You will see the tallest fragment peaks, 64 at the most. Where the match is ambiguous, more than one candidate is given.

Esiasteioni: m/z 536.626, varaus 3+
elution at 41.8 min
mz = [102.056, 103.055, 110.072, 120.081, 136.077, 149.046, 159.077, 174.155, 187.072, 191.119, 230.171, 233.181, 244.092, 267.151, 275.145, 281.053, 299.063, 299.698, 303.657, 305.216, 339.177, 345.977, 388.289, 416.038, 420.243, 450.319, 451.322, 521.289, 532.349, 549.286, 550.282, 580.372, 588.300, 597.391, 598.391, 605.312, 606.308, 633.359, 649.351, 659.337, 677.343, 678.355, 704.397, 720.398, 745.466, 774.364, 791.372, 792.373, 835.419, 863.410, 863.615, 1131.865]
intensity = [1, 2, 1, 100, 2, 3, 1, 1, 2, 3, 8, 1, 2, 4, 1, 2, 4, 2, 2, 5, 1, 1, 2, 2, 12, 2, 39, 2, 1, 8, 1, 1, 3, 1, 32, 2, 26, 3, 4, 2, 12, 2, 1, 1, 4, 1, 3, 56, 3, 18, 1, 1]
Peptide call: [TMTpro]-DEGEFFQK[TMTpro] - 0.45; else [TMTpro]-DEGEFQFK[TMTpro] - 0.35; else something else - 0.20
Precursor neutral mass: 1606.856 Da
Identified fragments for the first candidate:
imm. E	102.06
imm. F	120.08
int. EG-CO	159.08
int. EG	187.07
intact tag	305.22
b(1)	420.24
y(1)	451.32
a(2)	521.29
b(2)	549.29
b(3)-H2O	588.30
b(3)	606.31

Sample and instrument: Source organism: Mus musculus. Experimental condition: material: medial prefrontal cortex. The digesting enzyme was trypsin. Data were collected on Orbitrap Fusion Lumos.